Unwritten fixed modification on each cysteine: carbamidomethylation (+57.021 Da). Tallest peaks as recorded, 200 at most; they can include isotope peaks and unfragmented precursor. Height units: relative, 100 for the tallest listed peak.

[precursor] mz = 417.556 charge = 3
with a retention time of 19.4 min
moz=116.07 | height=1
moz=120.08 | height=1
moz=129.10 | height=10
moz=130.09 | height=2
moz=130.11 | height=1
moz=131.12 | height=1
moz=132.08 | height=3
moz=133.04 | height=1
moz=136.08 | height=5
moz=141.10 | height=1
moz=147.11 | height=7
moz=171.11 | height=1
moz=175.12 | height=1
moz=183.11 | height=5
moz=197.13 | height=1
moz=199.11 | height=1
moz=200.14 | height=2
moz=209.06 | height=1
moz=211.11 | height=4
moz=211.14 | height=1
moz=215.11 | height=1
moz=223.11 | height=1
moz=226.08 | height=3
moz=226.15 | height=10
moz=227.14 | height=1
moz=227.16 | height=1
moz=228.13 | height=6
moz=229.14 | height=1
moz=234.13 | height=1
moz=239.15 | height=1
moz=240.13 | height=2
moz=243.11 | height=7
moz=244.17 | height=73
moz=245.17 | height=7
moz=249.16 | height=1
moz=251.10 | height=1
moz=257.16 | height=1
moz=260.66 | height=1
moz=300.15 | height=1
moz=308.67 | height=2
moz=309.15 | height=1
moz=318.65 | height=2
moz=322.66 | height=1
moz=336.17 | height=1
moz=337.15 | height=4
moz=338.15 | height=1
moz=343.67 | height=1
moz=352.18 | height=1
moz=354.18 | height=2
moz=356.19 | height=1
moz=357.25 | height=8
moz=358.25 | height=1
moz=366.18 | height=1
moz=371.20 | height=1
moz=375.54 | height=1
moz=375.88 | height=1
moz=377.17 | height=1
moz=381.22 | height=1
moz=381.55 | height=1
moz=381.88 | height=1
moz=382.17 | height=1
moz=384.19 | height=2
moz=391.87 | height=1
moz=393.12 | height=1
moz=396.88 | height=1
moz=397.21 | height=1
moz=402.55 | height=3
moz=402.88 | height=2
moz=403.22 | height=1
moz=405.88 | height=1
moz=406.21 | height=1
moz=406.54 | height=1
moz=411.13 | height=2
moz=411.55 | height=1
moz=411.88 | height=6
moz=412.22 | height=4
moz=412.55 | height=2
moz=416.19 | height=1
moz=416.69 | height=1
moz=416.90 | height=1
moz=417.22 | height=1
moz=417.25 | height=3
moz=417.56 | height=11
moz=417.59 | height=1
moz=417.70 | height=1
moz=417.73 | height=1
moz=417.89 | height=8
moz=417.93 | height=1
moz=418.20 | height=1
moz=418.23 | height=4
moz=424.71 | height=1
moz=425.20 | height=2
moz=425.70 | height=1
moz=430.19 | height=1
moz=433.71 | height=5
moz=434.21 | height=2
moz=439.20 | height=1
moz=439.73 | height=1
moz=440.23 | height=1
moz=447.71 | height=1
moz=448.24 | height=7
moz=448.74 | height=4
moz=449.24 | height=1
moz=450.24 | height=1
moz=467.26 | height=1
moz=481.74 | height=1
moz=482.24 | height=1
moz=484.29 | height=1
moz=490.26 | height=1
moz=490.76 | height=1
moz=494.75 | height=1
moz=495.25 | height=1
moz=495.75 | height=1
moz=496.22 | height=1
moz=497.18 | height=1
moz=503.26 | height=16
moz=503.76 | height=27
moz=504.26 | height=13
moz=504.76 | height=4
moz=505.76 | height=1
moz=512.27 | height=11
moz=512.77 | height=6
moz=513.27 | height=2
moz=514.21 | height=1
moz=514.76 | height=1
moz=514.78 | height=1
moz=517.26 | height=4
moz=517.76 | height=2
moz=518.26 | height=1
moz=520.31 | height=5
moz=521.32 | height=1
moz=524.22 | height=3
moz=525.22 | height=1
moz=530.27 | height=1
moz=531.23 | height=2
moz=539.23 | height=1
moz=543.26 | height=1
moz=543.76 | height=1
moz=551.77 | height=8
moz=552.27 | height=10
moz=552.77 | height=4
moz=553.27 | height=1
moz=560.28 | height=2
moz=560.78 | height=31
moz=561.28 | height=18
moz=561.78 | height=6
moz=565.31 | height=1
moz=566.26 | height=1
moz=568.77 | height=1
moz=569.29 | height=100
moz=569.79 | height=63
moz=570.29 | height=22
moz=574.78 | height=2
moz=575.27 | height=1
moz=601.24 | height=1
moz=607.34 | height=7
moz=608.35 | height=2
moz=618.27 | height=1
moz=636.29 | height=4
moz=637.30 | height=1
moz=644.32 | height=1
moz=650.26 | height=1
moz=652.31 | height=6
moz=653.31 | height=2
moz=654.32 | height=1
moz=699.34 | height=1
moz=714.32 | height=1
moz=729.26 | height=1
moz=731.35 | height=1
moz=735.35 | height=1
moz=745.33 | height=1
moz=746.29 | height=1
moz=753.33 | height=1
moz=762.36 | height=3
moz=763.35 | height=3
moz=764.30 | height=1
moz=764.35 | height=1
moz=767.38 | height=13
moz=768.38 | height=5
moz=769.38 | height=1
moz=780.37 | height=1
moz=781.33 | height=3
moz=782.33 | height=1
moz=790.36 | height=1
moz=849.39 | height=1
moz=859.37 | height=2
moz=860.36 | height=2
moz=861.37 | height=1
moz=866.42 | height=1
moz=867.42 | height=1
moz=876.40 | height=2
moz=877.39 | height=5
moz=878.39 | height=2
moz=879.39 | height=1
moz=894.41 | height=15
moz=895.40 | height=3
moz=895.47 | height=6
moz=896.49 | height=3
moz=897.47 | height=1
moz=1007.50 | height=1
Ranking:
1) INQKCSYIPK (very high, 99%)
Modified residues: only the fixed ones
Chemical formula: C55H91N15O16S
Cleavages seen: 9 of 9
Stretches of unproven order: none
Fragment matches: [(129.10, "y1-18"), (130.09, "y1-17"), (130.11, "y1-18 isotope"), (133.04, "imm. C(cam)"), (136.08, "imm. Y"), (147.11, "y1"), (200.14, "a2"), (211.11, "b2-17"), (211.14, "IP internal"), (215.11, "NQ-28 internal"), (223.11, "SY-28 internal"), (226.15, "y2-18"), (227.14, "y2-17"), (227.16, "y2-18 isotope"), (228.13, "b2"), (229.14, "b2 isotope"), (234.13, "b4-17^2"), (243.11, "NQ internal"), (244.17, "y2"), (245.17, "y2 isotope"), (251.10, "SY internal"), (257.16, "QK internal"), (260.66, "y4^2"), (322.66, "b5^2"), (356.19, "b3"), (357.25, "y3"), (358.25, "y3 isotope"), (366.18, "b6^2"), (371.20, "NQK internal"), (384.19, "y6^2"), (393.12, "CSY-18 internal"), (411.13, "CSY internal"), (411.55, "precursor-18^3"), (411.88, "precursor-17^3"), (412.22, "precursor-17^3 isotope"), (412.55, "precursor-17^3 2nd isotope"), (417.56, "precursor^3"), (439.20, "b7-17^2"), (439.73, "y7-17^2"), (440.23, "y7-17^2 isotope"), (447.71, "b7^2"), (448.24, "y7^2"), (448.74, "y7^2 isotope"), (449.24, "y7^2 2nd isotope"), (467.26, "b4-17"), (484.29, "b4"), (495.25, "b8-18^2"), (503.26, "y8-18^2"), (503.76, "y8-17^2"), (504.26, "y8-17^2 isotope"), (504.76, "y8-17^2 2nd isotope"), (512.27, "y8^2"), (512.77, "y8^2 isotope"), (513.27, "y8^2 2nd isotope"), (520.31, "y4"), (521.32, "y4 isotope"), (524.22, "CSYI internal"), (525.22, "CSYI internal isotope"), (531.23, "NQKC internal"), (539.23, "KCSY internal"), (560.28, "y9-18^2"), (560.78, "y9-17^2"), (561.28, "y9-17^2 isotope"), (561.78, "y9-17^2 2nd isotope"), (569.29, "y9^2"), (569.79, "y9^2 isotope"), (570.29, "y9^2 2nd isotope"), (607.34, "y5"), (608.35, "y5 isotope"), (644.32, "b5"), (714.32, "b6-17"), (731.35, "b6"), (767.38, "y6"), (768.38, "y6 isotope"), (769.38, "y6 2nd isotope"), (866.42, "a7"), (867.42, "a7 isotope"), (876.40, "b7-18"), (877.39, "b7-17"), (878.39, "b7-17 isotope"), (879.39, "b7-17 2nd isotope"), (894.41, "b7"), (895.47, "y7"), (1007.50, "b8")]

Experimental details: Fragmented by HCD. These are synthetic peptides, not a digest.